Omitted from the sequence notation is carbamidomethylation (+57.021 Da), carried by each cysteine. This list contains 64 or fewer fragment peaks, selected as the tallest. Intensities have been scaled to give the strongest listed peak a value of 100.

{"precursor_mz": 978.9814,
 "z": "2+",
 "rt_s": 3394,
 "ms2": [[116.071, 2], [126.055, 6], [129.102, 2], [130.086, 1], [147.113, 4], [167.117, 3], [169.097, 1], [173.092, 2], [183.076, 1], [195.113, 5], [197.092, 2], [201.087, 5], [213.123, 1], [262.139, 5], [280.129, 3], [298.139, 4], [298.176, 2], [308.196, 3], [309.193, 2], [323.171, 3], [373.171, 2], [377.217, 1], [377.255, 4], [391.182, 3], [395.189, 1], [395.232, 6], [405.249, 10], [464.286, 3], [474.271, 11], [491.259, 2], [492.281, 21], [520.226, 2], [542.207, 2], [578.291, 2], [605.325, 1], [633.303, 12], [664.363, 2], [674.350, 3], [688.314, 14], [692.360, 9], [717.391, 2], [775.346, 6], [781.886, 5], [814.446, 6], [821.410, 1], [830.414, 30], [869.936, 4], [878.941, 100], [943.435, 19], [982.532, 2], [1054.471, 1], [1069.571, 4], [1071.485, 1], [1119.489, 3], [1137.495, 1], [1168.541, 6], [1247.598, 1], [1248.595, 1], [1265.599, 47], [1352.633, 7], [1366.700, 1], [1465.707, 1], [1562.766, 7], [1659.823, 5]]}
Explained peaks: 129.10 y1-H2O, 130.09 y1-NH3, 147.11 y1, 167.12 internal PP-CO, 169.10 internal AP, 173.09 a2, 183.08 b2-H2O, 195.11 internal PP, 201.09 b2, 262.14 y2, 280.13 b3-H2O, 298.14 b3, 298.18 internal PLS, 308.20 internal PPL, 323.17 internal PPQ, 373.17 y3-H2O, 391.18 y3, 395.19 b4, 405.25 internal PPPL, 491.26 internal PPQPA, 492.28 internal PPPLS, 520.23 y4, 542.21 internal PAEED, 578.29 internal PPQPAS, 605.33 b6, 633.30 y12^2, 664.36 a7, 674.35 b7-H2O, 688.31 y6, 692.36 b7, 775.35 y7, 781.89 y15^2, 821.41 y16-H2O^2, 830.41 y16^2, 869.94 y17-H2O^2, 878.94 y17^2, 943.44 y9, 1054.47 y10-NH3, 1071.49 y10, 1168.54 y11, 1247.60 y12-H2O, 1248.60 y12-H2O M+1, 1265.60 y12, 1352.63 y13, 1366.70 b14, 1465.71 y14, 1562.77 y15, 1659.82 y16
Proposed sequence: EAPPPLSPPQPASPAEEDK (confidence 99%)
Mods: none | Formula: C86H133N21O31 | Calculated mass: 1955.9476 Da | Precursor mass error: +0.3 ppm | Share of listed intensity explained: 87% | Backbone bonds with an ion: 16 of 18 | Source protein: Glucosidase 2 subunit beta (PRKCSH, P14314) | Taxon: Homo sapiens

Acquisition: The sample under study is from Homo sapiens. Experimental condition: method: Q Exactive, LC-MS/MS. Dissociation method: HCD.